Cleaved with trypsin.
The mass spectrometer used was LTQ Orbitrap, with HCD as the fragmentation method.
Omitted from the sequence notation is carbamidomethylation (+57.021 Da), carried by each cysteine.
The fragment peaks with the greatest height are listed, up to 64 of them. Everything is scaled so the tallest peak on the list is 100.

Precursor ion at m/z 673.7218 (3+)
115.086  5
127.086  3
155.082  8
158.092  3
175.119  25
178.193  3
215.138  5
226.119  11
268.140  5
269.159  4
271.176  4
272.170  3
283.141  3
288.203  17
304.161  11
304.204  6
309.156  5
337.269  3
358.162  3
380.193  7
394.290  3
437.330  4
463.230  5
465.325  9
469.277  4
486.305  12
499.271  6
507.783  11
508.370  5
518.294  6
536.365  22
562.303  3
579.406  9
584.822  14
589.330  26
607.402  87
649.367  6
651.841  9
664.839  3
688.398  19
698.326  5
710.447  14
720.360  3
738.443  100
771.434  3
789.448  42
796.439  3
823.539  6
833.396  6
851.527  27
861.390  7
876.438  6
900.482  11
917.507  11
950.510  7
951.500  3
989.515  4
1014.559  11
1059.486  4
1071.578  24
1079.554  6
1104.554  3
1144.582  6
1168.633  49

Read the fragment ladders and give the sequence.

The precursor, m/z 673.7218 with charge state 3+, has neutral mass 2018.144 Da.

Start at 19.018 (water plus a proton) and follow the y series from the C-terminus:
y1 175.119: +156.101 = R
y2 288.203: +113.084 = L/I
y4 518.294: +230.091 = a gap that could be E + T, or M + V
y5 589.330: +71.036 = A
y6 688.398: +99.068 = V
y7 789.448: +101.050 = T
y8 917.507: +128.059 = Q
y9 1014.559: +97.052 = P
y10 1071.578: +57.019 = G
y11 1168.633: +97.055 = P
Last y ion to whole peptide (MH+): 850.52 = a gap that this step does not resolve

Here is the b series, read from the N-terminus and starting from a proton (1.007):
b(n) 337.269: +336.262 = a gap that this step does not resolve
b(n) 394.290: +57.021 = G
b(n) 465.325: +71.035 = A
b(n) 536.365: +71.040 = A
b(n) 607.402: +71.037 = A
b(n) 738.443: +131.041 = M
b(n) 851.527: +113.084 = L/I

Putting the steps together: <gap 336.262>GAAAMLPGPQTVA<gap 230.091>LR. This is not a full sequence. L = Leu or Ile.

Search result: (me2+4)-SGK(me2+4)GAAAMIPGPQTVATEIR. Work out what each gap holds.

The gap of 336.262 is (me2+4)-SGK(me2+4), calculated 336.261.
The gap of 230.091 is TE, calculated 230.090.
Calculated mass 2018.143 Da; observed 2018.144 Da.

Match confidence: 0.90
Identified fragments:
internal-PG-CO	127.086
internal-PG	155.082
y1-NH3	158.092
y1	175.119
internal-PQ	226.119
y2-NH3	271.176
internal-GPQ	283.141
y2	288.203
b7^2	304.204
b3	337.269
internal-PGPQ	380.193
b4	394.290
a5	437.330
b5	465.325
y9-NH3^2	499.271
y9^2	507.783
a6	508.370
y4	518.294
b6	536.365
a7	579.406
y11^2	584.822
y5	589.330
b7	607.402
y6	688.398
a8	710.447
b8	738.443
y7-H2O	771.434
y7	789.448
b9	851.527
y8-NH3	900.482
y8	917.507
y9	1014.559
y10	1071.578
y11	1168.633